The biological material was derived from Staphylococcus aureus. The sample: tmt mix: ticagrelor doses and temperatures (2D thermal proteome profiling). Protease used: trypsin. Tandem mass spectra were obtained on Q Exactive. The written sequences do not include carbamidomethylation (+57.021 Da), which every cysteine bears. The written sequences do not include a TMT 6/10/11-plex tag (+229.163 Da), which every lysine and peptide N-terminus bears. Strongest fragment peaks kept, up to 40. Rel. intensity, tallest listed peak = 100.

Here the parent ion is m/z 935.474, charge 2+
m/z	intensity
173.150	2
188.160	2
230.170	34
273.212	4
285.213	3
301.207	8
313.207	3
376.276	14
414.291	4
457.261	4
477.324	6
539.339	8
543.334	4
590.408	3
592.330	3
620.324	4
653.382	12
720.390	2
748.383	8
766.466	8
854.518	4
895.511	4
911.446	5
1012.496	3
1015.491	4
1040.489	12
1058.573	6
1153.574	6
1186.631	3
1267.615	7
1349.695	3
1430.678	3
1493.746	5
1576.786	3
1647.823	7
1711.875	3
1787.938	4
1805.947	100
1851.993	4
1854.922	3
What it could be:
1. M[Oxidation]GSYQYEINYK (confidence 99%)
Modified residues: oxidation on M1 | Molecular formula: C79[13C]8H130N16[15N]2O25S | Calculated mass: 1868.9384 Da | Share of listed intensity explained: 45% | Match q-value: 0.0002 | Order not fixed by the main ion series: G2-S3
Fragment annotation:
* 230.170 = tag ion
* 376.276 = y1
* 1040.489 = b7-CH4SO
* 653.382 = y3
* 539.339 = y2
* 748.383 = b5-CH4SO
* 766.466 = y4
* 1267.615 = b9-CH4SO
* 1058.573 = y6
* 1153.574 = b8-CH4SO
* 1493.746 = y10
* 911.446 = b6-CH4SO
* 895.511 = y5
* 457.261 = b3-CH4SO
* 620.324 = b4-CH4SO
* 1349.695 = y8
* 1186.631 = y7
* 1430.678 = b10-CH4SO